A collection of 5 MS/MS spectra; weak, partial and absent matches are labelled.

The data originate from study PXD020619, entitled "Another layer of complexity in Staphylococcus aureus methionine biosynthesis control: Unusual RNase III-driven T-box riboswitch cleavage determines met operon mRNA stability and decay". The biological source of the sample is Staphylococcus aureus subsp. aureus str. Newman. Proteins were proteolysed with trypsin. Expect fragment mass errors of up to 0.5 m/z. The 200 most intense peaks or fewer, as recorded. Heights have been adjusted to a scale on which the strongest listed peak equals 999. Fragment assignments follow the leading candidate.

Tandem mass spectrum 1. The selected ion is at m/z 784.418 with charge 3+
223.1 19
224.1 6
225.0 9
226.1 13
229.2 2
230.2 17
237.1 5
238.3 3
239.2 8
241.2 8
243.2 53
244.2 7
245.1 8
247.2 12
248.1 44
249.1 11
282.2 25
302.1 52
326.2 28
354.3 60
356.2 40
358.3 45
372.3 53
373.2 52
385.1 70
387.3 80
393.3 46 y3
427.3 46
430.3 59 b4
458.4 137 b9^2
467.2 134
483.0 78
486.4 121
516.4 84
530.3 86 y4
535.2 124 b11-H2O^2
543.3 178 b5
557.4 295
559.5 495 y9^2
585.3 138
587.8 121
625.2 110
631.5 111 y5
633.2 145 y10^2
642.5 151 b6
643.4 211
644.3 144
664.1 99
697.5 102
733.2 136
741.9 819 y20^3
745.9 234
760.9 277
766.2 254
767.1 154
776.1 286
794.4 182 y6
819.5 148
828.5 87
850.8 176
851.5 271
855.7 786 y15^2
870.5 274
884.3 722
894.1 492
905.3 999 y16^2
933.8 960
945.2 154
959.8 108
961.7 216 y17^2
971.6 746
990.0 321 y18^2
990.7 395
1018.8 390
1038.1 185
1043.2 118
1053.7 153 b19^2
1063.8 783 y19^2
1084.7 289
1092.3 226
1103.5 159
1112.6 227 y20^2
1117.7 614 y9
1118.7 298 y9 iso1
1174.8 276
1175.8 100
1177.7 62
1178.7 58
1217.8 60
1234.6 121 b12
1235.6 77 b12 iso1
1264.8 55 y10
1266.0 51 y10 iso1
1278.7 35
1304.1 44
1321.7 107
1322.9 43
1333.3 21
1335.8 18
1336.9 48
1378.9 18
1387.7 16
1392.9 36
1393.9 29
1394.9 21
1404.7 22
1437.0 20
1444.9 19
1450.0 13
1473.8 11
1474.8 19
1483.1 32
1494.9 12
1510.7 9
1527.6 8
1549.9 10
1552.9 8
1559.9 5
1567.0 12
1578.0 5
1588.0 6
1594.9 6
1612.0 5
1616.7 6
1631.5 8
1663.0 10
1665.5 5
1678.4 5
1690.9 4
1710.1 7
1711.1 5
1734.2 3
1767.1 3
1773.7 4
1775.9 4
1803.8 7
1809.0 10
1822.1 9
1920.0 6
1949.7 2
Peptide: (+57.02)-APFGIVGSETAFPLLYTHFVK, 40%; alternatively APFGIVGSE(+57.02)TAFPLLYTHFVK, 20%
Observed mass: 2350.232 Da

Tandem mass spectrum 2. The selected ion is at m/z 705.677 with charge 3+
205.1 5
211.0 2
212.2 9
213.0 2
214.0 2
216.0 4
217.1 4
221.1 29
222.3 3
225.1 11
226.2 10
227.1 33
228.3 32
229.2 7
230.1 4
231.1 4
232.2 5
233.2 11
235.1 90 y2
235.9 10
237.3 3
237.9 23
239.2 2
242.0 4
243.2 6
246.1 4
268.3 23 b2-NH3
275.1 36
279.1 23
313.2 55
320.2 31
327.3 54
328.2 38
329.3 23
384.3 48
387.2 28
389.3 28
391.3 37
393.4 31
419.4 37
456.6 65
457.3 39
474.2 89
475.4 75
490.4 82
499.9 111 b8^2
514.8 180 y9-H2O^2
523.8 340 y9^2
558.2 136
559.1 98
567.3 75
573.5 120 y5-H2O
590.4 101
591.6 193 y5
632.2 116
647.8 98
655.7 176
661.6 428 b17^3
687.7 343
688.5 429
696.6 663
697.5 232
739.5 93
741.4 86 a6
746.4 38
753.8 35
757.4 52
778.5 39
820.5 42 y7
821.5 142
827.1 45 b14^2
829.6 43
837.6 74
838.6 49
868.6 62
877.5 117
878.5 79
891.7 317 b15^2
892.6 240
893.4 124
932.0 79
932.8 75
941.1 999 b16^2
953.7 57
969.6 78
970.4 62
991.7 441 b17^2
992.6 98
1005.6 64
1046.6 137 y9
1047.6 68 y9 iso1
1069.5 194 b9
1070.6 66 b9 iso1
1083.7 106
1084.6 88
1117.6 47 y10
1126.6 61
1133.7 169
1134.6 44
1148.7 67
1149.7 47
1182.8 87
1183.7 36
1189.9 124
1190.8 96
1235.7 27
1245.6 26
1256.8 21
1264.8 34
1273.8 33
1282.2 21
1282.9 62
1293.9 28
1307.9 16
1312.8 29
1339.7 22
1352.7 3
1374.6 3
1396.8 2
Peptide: (+57.02)-KVDLQQNDAPETQKEVTD, 50%; alternatively KVDLQQND(+57.02)APETQKEVTD, 15%
Observed mass: 2114.009 Da

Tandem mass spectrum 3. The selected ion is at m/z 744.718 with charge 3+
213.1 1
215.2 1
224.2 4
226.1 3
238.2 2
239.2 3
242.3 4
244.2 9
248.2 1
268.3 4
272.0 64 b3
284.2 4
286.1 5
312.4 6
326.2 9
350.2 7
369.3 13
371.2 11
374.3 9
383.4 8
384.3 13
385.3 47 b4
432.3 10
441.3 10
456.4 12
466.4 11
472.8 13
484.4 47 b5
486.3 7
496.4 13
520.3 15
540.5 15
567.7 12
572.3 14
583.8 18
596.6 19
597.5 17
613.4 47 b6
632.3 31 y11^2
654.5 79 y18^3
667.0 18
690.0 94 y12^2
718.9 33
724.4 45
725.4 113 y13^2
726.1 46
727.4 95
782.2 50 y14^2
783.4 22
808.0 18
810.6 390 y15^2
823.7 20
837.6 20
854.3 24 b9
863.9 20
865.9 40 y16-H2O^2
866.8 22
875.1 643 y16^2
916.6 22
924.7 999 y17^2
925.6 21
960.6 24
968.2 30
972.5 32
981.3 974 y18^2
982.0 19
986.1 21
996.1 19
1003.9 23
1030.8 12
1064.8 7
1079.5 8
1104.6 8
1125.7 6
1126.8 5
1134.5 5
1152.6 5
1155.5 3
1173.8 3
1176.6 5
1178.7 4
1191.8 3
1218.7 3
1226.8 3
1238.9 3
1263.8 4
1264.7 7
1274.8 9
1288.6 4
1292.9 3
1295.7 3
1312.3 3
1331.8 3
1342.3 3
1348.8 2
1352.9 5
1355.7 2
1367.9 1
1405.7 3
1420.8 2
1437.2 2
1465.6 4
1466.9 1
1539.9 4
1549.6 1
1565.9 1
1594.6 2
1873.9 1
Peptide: DGVIVEGLADALMNHSDLVQK(+8.01), 99%
Modified residues: a heavy SILAC label on K21
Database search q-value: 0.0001
Observed mass: 2231.132 Da
Order not fixed by the main ion series: D1-V3, A11-K21

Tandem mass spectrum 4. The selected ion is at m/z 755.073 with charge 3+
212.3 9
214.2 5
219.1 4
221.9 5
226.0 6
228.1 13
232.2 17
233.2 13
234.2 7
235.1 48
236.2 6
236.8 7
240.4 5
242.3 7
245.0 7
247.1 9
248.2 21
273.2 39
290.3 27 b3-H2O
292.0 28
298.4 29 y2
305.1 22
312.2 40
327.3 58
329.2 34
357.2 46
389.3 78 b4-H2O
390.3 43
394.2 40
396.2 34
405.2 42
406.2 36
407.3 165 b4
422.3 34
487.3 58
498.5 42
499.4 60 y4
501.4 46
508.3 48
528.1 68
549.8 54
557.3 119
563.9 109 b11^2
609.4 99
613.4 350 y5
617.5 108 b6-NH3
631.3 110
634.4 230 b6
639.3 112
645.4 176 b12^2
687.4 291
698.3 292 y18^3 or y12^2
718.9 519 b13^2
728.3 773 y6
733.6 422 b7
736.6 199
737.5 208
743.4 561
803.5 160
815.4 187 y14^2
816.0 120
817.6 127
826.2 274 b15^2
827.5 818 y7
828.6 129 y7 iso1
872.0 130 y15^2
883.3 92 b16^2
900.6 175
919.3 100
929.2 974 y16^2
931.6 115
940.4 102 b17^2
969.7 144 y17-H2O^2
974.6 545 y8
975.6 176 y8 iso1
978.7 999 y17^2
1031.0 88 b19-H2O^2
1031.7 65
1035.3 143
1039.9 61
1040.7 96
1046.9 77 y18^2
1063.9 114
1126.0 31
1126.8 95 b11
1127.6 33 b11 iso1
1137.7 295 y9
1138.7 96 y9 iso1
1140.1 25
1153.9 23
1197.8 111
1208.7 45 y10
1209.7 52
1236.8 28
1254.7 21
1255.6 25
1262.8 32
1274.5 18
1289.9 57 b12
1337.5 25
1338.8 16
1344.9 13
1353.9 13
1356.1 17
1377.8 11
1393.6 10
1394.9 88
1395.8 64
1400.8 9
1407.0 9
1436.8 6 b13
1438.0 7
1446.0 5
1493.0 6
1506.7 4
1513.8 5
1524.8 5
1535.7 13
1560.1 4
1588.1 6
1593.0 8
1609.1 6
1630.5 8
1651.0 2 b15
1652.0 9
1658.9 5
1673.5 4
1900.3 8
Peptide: GNK(+8.01)VNIVK(+8.01)GEAYFVDNNSLR(+10.01), 99%
Modified residues: a heavy SILAC label on K3, a heavy SILAC label on K8 and a heavy SILAC label on R20
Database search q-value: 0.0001
Observed mass: 2262.197 Da
Order not fixed by the main ion series: G1-N2, K8-E10, L19-R20

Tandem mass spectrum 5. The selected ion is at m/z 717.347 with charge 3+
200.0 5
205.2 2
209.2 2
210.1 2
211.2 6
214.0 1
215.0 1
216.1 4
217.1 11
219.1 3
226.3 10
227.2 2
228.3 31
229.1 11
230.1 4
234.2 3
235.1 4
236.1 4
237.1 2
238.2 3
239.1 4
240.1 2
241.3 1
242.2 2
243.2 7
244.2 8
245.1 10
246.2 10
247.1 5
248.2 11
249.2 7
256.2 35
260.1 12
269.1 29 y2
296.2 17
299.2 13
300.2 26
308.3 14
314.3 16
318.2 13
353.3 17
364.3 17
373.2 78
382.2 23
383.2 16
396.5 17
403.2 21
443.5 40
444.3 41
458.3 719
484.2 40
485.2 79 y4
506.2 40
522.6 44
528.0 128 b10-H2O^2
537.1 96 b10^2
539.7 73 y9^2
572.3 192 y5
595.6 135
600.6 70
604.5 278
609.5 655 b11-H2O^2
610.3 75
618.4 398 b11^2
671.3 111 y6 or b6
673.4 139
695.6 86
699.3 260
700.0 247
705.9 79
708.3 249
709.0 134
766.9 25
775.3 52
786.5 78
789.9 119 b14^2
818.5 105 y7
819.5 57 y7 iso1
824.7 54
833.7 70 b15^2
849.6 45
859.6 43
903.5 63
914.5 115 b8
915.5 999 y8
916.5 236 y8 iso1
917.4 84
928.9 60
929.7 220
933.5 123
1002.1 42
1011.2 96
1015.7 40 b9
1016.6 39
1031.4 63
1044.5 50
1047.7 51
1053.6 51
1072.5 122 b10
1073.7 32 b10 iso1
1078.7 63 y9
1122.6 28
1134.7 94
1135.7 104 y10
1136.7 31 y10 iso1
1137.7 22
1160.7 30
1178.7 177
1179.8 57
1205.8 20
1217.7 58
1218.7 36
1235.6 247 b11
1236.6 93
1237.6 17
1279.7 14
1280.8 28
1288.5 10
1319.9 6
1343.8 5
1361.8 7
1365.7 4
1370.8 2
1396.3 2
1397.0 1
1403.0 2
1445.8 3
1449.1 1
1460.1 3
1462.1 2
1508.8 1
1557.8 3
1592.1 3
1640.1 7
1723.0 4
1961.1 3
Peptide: VAHYISENTGYPFVSSENK(+8.01), 99%
Modified residues: a heavy SILAC label on K19
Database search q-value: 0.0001
Observed mass: 2149.019 Da
Order not fixed by the main ion series: V1-N8, F13-V14, S16-E17, N18-K19